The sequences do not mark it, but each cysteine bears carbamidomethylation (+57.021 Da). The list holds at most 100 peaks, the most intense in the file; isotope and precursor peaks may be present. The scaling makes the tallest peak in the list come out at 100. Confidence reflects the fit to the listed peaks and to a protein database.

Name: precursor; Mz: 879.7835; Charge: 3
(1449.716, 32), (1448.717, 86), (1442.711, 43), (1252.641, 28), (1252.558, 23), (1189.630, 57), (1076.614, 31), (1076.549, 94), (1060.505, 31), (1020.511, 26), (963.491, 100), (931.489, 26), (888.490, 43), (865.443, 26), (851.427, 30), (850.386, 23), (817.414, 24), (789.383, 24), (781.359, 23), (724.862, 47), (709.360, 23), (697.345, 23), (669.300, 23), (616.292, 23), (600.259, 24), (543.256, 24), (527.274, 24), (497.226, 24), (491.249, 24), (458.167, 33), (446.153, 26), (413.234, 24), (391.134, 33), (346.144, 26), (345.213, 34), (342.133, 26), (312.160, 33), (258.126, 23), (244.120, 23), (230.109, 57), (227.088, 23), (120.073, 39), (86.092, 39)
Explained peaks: 865.44 -> y7, 1448.72 -> y13, 724.86 -> y13(2+), 230.11 -> b5(2+), 850.39 -> b8, 1076.55 -> b10, 1189.63 -> b11, 1449.72 -> y13 iso1
Hits:
1. KGTDGVEYLLIPVDNGTLTDFLEK 60%
Precursor neutral mass: 2636.329 Da

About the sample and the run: The biological material was derived from Homo sapiens. The sample was digested using trypsin. Instrument used: TripleTOF 5600.